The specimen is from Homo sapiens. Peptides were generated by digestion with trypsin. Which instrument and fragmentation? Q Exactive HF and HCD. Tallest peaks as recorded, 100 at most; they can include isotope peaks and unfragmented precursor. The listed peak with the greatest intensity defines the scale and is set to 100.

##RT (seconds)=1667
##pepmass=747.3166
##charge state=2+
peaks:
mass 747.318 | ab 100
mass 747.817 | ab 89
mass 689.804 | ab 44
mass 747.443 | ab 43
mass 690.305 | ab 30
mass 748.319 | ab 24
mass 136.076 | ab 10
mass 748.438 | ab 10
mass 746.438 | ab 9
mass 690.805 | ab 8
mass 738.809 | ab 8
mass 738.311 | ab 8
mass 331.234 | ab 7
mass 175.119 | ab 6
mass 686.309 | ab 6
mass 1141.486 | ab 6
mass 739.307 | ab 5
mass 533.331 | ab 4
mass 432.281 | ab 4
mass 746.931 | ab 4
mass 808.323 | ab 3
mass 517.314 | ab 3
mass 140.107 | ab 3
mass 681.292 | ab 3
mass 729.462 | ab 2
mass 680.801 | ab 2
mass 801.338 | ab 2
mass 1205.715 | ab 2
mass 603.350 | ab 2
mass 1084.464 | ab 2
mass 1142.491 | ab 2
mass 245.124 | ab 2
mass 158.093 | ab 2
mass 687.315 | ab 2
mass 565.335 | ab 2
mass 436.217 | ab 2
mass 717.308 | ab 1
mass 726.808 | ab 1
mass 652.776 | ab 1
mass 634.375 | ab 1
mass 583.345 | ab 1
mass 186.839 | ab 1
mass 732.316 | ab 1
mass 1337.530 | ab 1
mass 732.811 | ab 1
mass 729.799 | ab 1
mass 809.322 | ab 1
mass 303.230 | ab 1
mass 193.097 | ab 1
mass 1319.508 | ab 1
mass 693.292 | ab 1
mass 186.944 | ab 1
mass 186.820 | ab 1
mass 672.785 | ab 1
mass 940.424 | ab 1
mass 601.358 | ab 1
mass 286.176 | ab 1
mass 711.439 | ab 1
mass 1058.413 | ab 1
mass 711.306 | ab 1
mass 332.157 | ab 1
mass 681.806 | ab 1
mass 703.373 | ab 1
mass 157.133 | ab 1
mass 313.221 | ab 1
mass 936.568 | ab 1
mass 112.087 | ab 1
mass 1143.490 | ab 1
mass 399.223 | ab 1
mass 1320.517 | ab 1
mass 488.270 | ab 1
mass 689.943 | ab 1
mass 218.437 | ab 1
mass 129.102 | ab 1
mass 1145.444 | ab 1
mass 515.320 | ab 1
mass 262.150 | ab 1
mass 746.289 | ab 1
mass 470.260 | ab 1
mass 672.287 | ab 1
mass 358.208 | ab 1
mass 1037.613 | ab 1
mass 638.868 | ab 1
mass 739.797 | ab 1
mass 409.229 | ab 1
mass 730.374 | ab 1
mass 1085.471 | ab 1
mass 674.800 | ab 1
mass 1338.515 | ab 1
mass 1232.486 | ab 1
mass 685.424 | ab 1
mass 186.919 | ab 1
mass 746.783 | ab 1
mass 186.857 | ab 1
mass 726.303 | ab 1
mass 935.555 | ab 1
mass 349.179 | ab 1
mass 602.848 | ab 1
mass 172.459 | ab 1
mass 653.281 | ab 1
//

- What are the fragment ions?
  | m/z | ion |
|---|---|
| 175.119 | y1 +R |
| 262.150 | y2 +S |
| 349.179 | y3 +S |
| 436.217 | y4 +S |
| 686.309 | y6 +SY |
| 801.338 | y7 +D |
| 689.804 | y13^2 |
| 693.292 | b7 |
| 808.323 | b8 +D |
| 1058.413 | b10 +SY |
| 1145.444 | b11 +S |
| 1232.486 | b12 +S |
| 1319.508 | b13 +S |
| 158.093 | y1-17 |
| 245.124 | y2-17 |
| 332.157 | y3-17 |
| 940.424 | y8-17 |
| 1084.464 | y10-17 |
| 1141.486 | y11-17 |
| 652.776 | y12-17^2 |
| 680.801 | y13-18^2 |
| 681.292 | y13-17^2 |
| 738.311 | precursor-18^2 |
| 738.809 | precursor-17^2 |
| 747.318 | precursor^2 |
| 112.087 | Imm-R-17 |
| 136.076 | Imm-Y |
| 653.281 | y12-17^2 isotope |
| 687.315 | y6 isotope |
| 690.305 | y13^2 isotope |
| 690.805 | y13^2 2nd isotope |
| 739.307 | precursor-17^2 isotope |
| 747.817 | precursor^2 isotope |
| 748.319 | precursor^2 2nd isotope |
| 809.322 | b8 isotope |
| 1085.471 | y10-17 isotope |
| 1142.491 | y11-17 isotope |
| 1143.490 | y11-17 2nd isotope |
| 1320.517 | b13 isotope |

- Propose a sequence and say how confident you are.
  DGYGGSRDSYSSSR
Assignment confidence: firm, 99%

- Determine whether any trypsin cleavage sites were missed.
  The chain stayed uncut after R7, which makes 1.

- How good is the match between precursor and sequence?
  The expected m/z is 747.3162, making the error +0.5 ppm.

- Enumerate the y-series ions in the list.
  y1, y2, y3, y4, y6, y7 and y13.

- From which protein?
  RNA-binding motif protein, X chromosome (RBMX, P38159), residues 318 to 331 (other genes whose proteins hold it: 1).